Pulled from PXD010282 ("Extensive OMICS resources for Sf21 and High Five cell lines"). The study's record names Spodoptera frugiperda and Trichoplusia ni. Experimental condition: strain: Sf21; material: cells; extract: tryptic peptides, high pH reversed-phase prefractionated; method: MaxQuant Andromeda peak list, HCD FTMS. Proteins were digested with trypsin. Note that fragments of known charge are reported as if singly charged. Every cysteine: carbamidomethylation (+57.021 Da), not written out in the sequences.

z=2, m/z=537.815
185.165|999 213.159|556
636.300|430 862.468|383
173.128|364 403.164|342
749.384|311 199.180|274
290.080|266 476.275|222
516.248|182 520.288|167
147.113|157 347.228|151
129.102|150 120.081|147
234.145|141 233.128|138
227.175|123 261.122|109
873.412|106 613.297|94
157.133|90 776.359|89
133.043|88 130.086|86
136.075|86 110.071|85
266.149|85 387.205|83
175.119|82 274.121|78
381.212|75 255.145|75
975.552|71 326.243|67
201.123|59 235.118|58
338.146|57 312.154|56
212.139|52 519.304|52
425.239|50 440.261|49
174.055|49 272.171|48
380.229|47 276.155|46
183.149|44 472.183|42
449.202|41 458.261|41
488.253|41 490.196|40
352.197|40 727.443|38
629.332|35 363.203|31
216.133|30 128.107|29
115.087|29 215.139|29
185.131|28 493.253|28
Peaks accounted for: y1-H2O at 129.102; y1-NH3 at 130.086; imm. C(cam) at 133.043; y1 at 147.113; int(LS-CO) at 173.128; a2 at 185.165; int(LL-CO) at 199.180; int(LS) at 201.123; b2 at 213.159; y2-H2O at 216.133; int(LL) at 227.175; y2 at 234.145; int(IC) at 274.121; int(CE) at 290.080; b3 at 326.243; y3 at 347.228; int(LIC) at 387.205; int(ICE) at 403.164; y4-H2O at 458.261; y4 at 476.275; int(CELS) at 490.196; int(LICE) at 516.248; y5 at 636.300; y6 at 749.384; y7 at 862.468; y8 at 975.552
Top candidate: VLLICELSK (99%)
Observed mass: 1073.615 Da
Order not shown by the fragments: none